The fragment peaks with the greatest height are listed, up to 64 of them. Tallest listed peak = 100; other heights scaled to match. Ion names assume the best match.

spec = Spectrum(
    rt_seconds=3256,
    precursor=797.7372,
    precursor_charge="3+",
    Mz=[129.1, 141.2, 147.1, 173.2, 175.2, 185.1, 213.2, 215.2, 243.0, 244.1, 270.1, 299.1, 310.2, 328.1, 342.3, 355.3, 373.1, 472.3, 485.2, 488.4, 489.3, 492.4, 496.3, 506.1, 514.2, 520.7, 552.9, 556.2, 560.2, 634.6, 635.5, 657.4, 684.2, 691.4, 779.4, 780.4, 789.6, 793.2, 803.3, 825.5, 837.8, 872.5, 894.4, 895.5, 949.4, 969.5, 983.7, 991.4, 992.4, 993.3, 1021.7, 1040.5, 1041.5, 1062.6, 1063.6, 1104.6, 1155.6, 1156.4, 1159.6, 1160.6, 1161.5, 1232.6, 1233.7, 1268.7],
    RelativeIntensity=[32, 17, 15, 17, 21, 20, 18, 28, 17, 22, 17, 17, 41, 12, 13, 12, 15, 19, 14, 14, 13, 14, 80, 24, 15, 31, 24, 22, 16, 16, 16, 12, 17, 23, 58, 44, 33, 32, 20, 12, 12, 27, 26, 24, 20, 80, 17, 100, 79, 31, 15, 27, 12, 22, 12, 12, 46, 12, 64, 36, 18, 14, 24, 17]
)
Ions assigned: 129.1 (b2^2+), 175.2 (y1), 472.3 (y4), 496.3 (y9^2+), 552.9 (b11^2+), 657.4 (b6), 779.4 (y7), 894.4 (y8), 991.4 (y9), 992.4 (y9 iso1), 1062.6 (y10), 1063.6 (y10 iso1), 1104.6 (b11), 1159.6 (y11), 1160.6 (y11 iso1), 1232.6 (b12)
Peptide candidates:
* KQTVSISLSGCQPAPDGYSPSLR, 0.99
Chemical formula: C102H167N29O35S
Theoretical neutral mass: 2390.1900 Da
Error: -0.1 ppm
Share of listed intensity explained: 37%
Bond coverage: 10 of 22
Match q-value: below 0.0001
Measured neutral mass: 2390.190 Da
Stretches of unproven order: K1-Q2, T3-I6, S7-C11, G17-S19, P20-L22

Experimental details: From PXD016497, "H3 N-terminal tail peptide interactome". Sample: Xenopus laevis. Recorded for this sample: material: egg extract; extract: biotinylated H3.3 N-terminal tail peptide pull-down, streptavidin beads. The enzyme used for digestion was trypsin. Fragmentation: HCD; instrument: Orbitrap Fusion. Fragments were measured at unit resolution, so match them within 0.5 m/z.